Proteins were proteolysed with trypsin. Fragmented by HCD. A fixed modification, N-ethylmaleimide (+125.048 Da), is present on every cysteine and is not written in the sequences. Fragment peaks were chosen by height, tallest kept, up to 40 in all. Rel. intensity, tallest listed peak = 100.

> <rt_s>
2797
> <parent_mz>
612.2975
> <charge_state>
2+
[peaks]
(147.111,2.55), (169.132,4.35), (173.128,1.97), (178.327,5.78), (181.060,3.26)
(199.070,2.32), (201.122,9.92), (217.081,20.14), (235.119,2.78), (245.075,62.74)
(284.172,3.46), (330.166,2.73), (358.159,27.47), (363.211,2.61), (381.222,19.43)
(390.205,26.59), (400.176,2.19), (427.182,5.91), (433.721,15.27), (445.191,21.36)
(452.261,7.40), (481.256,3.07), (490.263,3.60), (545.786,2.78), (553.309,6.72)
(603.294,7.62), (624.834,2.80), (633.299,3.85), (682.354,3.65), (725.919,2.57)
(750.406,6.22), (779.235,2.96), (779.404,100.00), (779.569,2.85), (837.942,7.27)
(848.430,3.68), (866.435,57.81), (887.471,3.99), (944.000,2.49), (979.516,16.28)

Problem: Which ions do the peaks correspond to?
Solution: 147.11 y1, 284.17 y2, 381.22 y3, 452.26 y4, 553.31 y5, 682.35 y6, 779.40 y7, 390.21 y7++, 866.44 y8, 433.72 y8++, 979.52 y9, 490.26 y9++, 245.08 b2, 358.16 b3, 445.19 b4, 363.21 y3-H2O, 848.43 y8-H2O, 481.26 y9-H2O++, 427.18 b4-H2O, 217.08 a2, 330.17 a3, 603.29 p-H2O++, 173.13 internal LS-CO, 201.12 internal LS, 235.12 internal PH, 633.30 internal PETAPH

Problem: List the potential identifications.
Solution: DELSPETAPHK
Posterior probability: 99%